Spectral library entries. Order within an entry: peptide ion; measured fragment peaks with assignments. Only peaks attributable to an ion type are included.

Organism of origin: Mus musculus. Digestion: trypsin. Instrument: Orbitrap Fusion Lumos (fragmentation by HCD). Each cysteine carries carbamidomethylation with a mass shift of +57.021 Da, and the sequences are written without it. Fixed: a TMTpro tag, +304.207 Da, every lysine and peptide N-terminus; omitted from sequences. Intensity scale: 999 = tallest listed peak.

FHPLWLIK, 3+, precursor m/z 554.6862
110.071,162 [H immonium] 120.081,49 [F immonium] 159.092,158 [W immonium] 183.149,217 [int. PL-CO] 211.144,112 [int. PL]
272.176,73 [int. LW-CO] 295.175,393 [b2(2+)] 300.171,44 [int. LW] 305.215,125 [intact tag] 343.701,147 [b3(2+)]
397.224,78 [int. PLW] 400.243,302 [b4(2+)] 424.287,81 [a1] 451.320,562 [y1] 452.284,400 [b1]
493.283,133 [b5(2+)] 510.307,51 [int. PLWL] 549.826,119 [b6(2+)] 561.348,214 [a2] 564.405,566 [y2]
589.342,999 [b2] 677.489,330 [y3] 799.480,59 [b4] 863.568,241 [y4]
Confidence in the match: very strong, 99%